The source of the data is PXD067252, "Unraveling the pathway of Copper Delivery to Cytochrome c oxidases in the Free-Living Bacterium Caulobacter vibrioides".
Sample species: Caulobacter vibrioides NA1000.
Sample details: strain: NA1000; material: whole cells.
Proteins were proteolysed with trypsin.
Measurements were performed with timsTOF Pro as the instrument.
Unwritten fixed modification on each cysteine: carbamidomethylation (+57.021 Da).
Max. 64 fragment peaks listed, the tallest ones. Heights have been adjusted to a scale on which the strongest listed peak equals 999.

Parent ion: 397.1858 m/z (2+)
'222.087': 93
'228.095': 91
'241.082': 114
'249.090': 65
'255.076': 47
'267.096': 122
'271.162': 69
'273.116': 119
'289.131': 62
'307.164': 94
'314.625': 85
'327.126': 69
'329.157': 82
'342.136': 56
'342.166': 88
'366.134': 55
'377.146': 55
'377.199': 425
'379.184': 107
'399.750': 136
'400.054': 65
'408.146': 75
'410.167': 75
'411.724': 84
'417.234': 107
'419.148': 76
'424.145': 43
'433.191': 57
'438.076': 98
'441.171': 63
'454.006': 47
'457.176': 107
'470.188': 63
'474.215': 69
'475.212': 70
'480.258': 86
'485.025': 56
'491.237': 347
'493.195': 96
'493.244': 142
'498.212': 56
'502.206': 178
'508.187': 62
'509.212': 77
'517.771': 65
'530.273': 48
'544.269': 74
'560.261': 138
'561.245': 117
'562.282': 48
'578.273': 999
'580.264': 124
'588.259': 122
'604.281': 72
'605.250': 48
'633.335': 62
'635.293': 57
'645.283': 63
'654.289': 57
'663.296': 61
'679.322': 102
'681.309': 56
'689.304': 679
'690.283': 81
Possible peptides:
* NTSNAMR (secure)
Modified residues: none
Error: +2.8 ppm
Matched intensity: 31%
Backbone bonds with an ion: 4 of 6
Protein: Large ribosomal subunit protein uL3 (rplC, Q9A8V3)
Residues whose order the peaks leave open: A5-R7
What each peak is:
'222.087': 93 [?]
'228.095': 91 [?]
'241.082': 114 [?]
'249.090': 65 [?]
'255.076': 47 [?]
'267.096': 122 [?]
'271.162': 69 [?]
'273.116': 119 [?]
'289.131': 62 [y2-NH3]
'307.164': 94 [?]
'314.625': 85 [?]
'327.126': 69 [?]
'329.157': 82 [?]
'342.136': 56 [?]
'342.166': 88 [?]
'366.134': 55 [?]
'377.146': 55 [?]
'377.199': 425 [y3]
'379.184': 107 [?]
'399.750': 136 [?]
'400.054': 65 [?]
'408.146': 75 [?]
'410.167': 75 [?]
'411.724': 84 [?]
'417.234': 107 [?]
'419.148': 76 [?]
'424.145': 43 [?]
'433.191': 57 [?]
'438.076': 98 [?]
'441.171': 63 [?]
'454.006': 47 [?]
'457.176': 107 [?]
'470.188': 63 [?]
'474.215': 69 [y4-NH3]
'475.212': 70 [?]
'480.258': 86 [?]
'485.025': 56 [?]
'491.237': 347 [y4]
'493.195': 96 [?]
'493.244': 142 [?]
'498.212': 56 [?]
'502.206': 178 [?]
'508.187': 62 [?]
'509.212': 77 [?]
'517.771': 65 [?]
'530.273': 48 [?]
'544.269': 74 [?]
'560.261': 138 [y5-H2O]
'561.245': 117 [y5-NH3]
'562.282': 48 [?]
'578.273': 999 [y5]
'580.264': 124 [?]
'588.259': 122 [?]
'604.281': 72 [?]
'605.250': 48 [?]
'633.335': 62 [?]
'635.293': 57 [?]
'645.283': 63 [?]
'654.289': 57 [?]
'663.296': 61 [?]
'679.322': 102 [y6]
'681.309': 56 [?]
'689.304': 679 [?]
'690.283': 81 [?]